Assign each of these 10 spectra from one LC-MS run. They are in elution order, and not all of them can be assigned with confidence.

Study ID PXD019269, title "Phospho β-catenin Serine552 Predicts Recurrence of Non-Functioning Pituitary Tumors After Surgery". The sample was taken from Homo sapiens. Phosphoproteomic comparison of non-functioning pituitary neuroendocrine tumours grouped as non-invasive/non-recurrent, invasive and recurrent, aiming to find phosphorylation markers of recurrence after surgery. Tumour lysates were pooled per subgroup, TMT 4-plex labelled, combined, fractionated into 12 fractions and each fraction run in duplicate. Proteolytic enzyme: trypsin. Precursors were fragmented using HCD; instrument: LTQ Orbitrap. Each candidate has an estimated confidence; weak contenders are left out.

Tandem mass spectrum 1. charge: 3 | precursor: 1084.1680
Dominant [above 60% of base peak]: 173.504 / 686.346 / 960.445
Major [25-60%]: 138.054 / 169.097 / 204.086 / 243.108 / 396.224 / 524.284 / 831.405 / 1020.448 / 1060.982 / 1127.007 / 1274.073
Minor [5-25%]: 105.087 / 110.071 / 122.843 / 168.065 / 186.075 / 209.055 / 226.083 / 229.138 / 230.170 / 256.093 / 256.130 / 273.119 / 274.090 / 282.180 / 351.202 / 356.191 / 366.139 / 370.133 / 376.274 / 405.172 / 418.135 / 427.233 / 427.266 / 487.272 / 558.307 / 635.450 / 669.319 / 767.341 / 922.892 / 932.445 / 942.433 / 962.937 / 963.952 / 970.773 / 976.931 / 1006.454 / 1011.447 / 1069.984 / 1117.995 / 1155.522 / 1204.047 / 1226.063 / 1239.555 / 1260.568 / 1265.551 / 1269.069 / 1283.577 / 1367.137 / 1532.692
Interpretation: [+229.1629]-EQAEGSEPTSGTEGPEHSVNGPASPALNQGS (confident, 99%)
Ions assigned:
405.172: y4
686.346: y7
487.272: b2
558.307: b3
831.405: b6
960.445: b7
1532.692: b13
976.931: b17²⁺
1020.448: b18²⁺
1069.984: b19²⁺
1127.007: b20²⁺
1155.522: b21²⁺
1204.047: b22²⁺
1239.555: b23²⁺
1367.137: b26²⁺
273.119: y3-H2O
669.319: y7-NH3
942.433: b7-H2O
1011.447: b18-H2O²⁺
1060.982: b19-H2O²⁺
1117.995: b20-H2O²⁺
1274.073: b24-H2O²⁺
932.445: a7
169.097: internal PA
243.108: internal NQ
256.130: internal PAS
282.180: internal PAL
356.191: internal LNQ
396.224: internal PALN
524.284: internal PALNQ
110.071: immonium H
230.170: cleaved tag

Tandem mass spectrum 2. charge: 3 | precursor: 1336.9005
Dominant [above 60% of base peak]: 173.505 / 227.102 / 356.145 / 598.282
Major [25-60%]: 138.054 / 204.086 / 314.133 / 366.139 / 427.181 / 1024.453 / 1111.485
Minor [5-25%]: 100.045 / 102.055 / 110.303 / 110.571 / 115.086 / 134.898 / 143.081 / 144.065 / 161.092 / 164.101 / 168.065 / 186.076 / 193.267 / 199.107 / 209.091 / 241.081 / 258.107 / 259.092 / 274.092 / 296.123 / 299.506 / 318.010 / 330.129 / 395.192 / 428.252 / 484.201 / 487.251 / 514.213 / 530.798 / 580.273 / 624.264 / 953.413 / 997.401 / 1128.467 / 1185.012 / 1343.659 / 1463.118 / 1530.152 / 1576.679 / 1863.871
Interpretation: no reliable match

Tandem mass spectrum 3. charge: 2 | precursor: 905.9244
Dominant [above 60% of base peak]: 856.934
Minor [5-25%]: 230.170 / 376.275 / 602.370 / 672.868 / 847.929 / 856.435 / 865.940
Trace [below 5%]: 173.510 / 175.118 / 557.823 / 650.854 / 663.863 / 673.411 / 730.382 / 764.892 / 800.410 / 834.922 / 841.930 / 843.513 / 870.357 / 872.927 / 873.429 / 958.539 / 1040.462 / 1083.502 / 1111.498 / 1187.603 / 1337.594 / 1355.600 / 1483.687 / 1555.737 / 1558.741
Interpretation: [+42.0106]-AAS[+79.9663]DTERDGLAPEK[+229.1629] (probable, 95%)
Ions assigned:
376.275: y1
602.370: y3
673.411: y4
843.513: y6
958.539: y7
557.823: y8²⁺
672.868: y10²⁺
730.382: y11²⁺
663.863: y10-H2O²⁺
764.892: y12-H3PO4²⁺
800.410: y13-H3PO4²⁺
870.357: b8-H3PO4
1040.462: b10-H3PO4
1111.498: b11-H3PO4
1337.594: b13-H3PO4
856.934: precursor-H3PO4²⁺
230.170: cleaved tag

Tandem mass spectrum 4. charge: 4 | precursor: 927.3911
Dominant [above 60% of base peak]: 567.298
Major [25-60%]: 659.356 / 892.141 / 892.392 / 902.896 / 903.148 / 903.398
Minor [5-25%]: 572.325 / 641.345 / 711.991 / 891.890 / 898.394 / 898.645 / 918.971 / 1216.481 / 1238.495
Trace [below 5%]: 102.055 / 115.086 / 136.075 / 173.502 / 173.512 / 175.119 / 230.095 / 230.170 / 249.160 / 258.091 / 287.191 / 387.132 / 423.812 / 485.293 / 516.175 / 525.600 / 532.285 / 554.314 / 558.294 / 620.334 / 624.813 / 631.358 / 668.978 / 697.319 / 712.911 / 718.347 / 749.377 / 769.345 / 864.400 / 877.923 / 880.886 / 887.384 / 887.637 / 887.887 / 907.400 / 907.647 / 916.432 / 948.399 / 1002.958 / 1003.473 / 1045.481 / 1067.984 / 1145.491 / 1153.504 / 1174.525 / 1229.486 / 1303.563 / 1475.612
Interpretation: [+229.1629]-GPTSSPC[+57.0215]EEEGDEGEEDRTS[+79.9663]DLRDEASSVTR (possible, 60%); [+229.1629]-GPTSSPC[+57.0215]EEEGDEGEEDRT[+79.9663]SDLRDEASSVTR (unlikely, 35%)
Localization is not certain.
Ions assigned, assuming the first:
175.119: y1
620.334: y6
749.377: y7
864.400: y8
567.298: y10²⁺
624.813: y11²⁺
287.191: b1
485.293: b3
572.325: b4
659.356: b5
916.432: b7
1045.481: b8
1174.525: b9
1303.563: b10
1475.612: b12
1003.473: y9-NH3
558.294: y10-H2O²⁺
1002.958: y18-H3PO4²⁺
1153.504: y21-H3PO4²⁺
554.314: b4-H2O
641.345: b5-H2O
1238.495: b21-H3PO4²⁺
631.358: a5
902.896: precursor-H3PO4⁴⁺
230.095: internal PC[+57.0215]-CO
258.091: internal PC[+57.0215]
387.132: internal PC[+57.0215]E
516.175: internal PC[+57.0215]EE
102.055: immonium E
230.170: cleaved tag
903.148: precursor-H3PO4⁴⁺+i
903.398: precursor-H3PO4⁴⁺+2i

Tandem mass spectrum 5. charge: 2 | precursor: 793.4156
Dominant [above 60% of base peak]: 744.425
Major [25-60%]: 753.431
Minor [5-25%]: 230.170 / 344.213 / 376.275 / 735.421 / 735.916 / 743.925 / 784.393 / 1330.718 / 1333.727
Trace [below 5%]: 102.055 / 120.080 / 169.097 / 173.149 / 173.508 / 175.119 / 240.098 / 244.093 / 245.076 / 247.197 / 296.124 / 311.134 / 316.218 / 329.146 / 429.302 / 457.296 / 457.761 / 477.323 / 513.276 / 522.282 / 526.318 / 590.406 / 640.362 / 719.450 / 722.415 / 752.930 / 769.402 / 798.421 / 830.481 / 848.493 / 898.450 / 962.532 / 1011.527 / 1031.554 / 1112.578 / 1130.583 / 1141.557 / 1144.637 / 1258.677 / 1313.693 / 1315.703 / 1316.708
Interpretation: [+229.1629]-NLS[+79.9663]NEELTK[+229.1629] (confident, 99%)
Ions assigned:
376.275: y1
477.323: y2
590.406: y3
719.450: y4
848.493: y5
962.532: y6
344.213: b1
457.296: b2
830.481: y5-H2O
1031.554: y7-H3PO4
1144.637: y8-H3PO4
526.318: b3-H3PO4
640.362: b4-H3PO4
769.402: b5-H3PO4
898.450: b6-H3PO4
1011.527: b7-H3PO4
1112.578: b8-H3PO4
316.218: a1
429.302: a2
744.425: precursor-H3PO4²⁺
244.093: internal NE
102.055: immonium E
230.170: cleaved tag

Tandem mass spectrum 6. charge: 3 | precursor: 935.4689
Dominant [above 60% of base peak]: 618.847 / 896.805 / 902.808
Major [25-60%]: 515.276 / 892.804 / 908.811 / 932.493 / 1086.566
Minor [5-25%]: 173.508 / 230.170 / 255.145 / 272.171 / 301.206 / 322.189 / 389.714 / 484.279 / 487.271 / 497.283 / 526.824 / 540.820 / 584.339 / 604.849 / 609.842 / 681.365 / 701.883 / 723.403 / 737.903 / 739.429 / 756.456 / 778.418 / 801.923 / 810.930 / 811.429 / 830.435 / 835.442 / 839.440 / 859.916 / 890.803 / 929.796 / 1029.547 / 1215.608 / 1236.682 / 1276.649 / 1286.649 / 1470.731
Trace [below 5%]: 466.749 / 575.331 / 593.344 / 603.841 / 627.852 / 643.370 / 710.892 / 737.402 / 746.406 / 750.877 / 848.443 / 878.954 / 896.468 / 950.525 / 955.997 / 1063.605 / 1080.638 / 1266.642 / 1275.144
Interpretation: [+229.1629]-AADRLPNLSS[+79.9663]PSAEGPPGPPSGPAPR (probable, 90%); [+229.1629]-AADRLPNLS[+79.9663]SPSAEGPPGPPSGPAPR (unlikely, 10%)
Localization is not certain.
Ions assigned, assuming the first:
272.171: y2
497.283: y5
681.365: y7
778.418: y8
389.714: y8²⁺
835.442: y9
932.493: y10
466.749: y10²⁺
1029.547: y11
515.276: y11²⁺
1086.566: y12
1215.608: y13
1286.649: y14
1470.731: y16
301.206: b1
487.271: b3
643.370: b4
322.189: b4²⁺
756.456: b5
484.279: b7²⁺
1080.638: b8
540.820: b8²⁺
584.339: b9²⁺
859.916: b14²⁺
255.145: y2-NH3
739.429: b5-NH3
950.525: b7-NH3
1063.605: b8-NH3
575.331: b9-H2O²⁺
1236.682: b10-H3PO4
618.847: b10-H3PO4²⁺
710.892: b12-H3PO4²⁺
750.877: b12-H2O²⁺
746.406: b13-H3PO4²⁺
810.930: b14-H3PO4²⁺
839.440: b15-H3PO4²⁺
1266.642: b25-H3PO4²⁺
902.808: precursor-H3PO4³⁺
929.796: precursor-NH3³⁺
230.170: cleaved tag
811.429: b14-H3PO4²⁺+i

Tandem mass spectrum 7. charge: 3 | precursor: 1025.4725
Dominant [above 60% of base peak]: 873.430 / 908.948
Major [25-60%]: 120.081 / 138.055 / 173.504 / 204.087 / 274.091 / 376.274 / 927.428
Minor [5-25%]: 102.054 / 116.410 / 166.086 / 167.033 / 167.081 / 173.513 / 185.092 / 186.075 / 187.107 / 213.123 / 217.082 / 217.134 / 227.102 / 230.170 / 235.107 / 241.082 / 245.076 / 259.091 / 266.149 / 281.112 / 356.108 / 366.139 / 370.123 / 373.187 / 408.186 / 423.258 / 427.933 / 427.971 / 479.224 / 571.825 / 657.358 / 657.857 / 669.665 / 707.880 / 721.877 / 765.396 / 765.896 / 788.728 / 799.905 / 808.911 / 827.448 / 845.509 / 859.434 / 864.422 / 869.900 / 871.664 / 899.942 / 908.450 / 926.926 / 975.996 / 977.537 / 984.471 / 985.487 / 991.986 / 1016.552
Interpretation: [+229.1629]-EK[+229.1629]EPAEGNESSEAPS[+79.9663]PVNAM[+15.9949]NSFV (likely, 75%); [+229.1629]-EK[+229.1629]EPAEGNESS[+79.9663]EAPSPVNAM[+15.9949]NSFV (unlikely, 10%)
Localization is not certain.
Ions assigned, assuming the first:
845.509: b3
423.258: b3²⁺
571.825: b6²⁺
657.358: b8²⁺
721.877: b9²⁺
765.396: b10²⁺
808.911: b11²⁺
873.430: b12²⁺
908.948: b13²⁺
799.905: b11-H2O²⁺
864.422: b12-H2O²⁺
899.942: b13-H2O²⁺
991.986: b15-H3PO4²⁺
102.054: immonium E
120.081: immonium F
230.170: cleaved tag
657.857: b8²⁺+i
765.896: b10²⁺+i

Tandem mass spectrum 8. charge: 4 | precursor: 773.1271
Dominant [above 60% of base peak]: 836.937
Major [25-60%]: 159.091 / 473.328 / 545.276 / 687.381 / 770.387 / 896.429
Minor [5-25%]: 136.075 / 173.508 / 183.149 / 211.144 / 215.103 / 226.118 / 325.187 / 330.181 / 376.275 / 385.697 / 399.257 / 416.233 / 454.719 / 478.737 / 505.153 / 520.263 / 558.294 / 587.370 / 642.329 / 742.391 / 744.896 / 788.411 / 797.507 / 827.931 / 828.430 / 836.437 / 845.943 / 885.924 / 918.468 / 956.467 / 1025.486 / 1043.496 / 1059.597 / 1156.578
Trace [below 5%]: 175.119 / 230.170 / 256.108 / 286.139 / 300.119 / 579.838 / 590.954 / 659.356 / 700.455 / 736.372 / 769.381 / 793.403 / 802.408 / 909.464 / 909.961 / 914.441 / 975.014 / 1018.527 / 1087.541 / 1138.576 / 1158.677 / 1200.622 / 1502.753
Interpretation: [+229.1629]-ADEPQWSLYPSDSQVS[+79.9663]EEVK[+229.1629]TR (possible, 55%); [+229.1629]-ADEPQWSLYPSDSQVSEEVK[+229.1629]T[+79.9663]R (possible, 40%)
Localization is not certain.
Ions assigned, assuming the first:
175.119: y1
736.372: y10²⁺
885.924: y13²⁺
590.954: y13³⁺
416.233: b2
545.276: b3
642.329: b4
770.387: b5
956.467: b6
1043.496: b7
1156.578: b8
1059.597: y7-H3PO4
579.838: y8-H3PO4²⁺
687.381: y10-H3PO4²⁺
744.896: y11-H3PO4²⁺
788.411: y12-H3PO4²⁺
836.937: y13-H3PO4²⁺
918.468: y14-H3PO4²⁺
975.014: y15-H3PO4²⁺
1018.527: y16-H3PO4²⁺
1025.486: b7-H2O
1138.576: b8-H2O
742.391: a5
226.118: internal PQ
300.119: internal PSD
136.075: immonium Y
159.091: immonium W
230.170: cleaved tag

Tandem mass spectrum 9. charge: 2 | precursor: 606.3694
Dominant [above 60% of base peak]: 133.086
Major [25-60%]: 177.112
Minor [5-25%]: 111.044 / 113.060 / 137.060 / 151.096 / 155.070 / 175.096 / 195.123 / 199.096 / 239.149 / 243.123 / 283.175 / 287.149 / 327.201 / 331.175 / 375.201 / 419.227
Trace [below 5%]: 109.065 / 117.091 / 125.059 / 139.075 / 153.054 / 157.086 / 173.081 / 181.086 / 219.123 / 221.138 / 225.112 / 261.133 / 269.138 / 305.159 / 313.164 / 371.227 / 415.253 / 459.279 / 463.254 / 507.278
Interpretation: unassigned

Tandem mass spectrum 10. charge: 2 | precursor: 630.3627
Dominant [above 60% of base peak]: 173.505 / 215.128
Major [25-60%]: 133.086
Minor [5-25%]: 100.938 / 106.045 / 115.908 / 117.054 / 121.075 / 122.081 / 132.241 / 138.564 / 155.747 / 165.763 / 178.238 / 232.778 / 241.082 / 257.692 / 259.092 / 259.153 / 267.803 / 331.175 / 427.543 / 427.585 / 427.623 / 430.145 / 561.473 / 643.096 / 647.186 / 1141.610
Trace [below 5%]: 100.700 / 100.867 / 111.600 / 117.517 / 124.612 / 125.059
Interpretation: not identified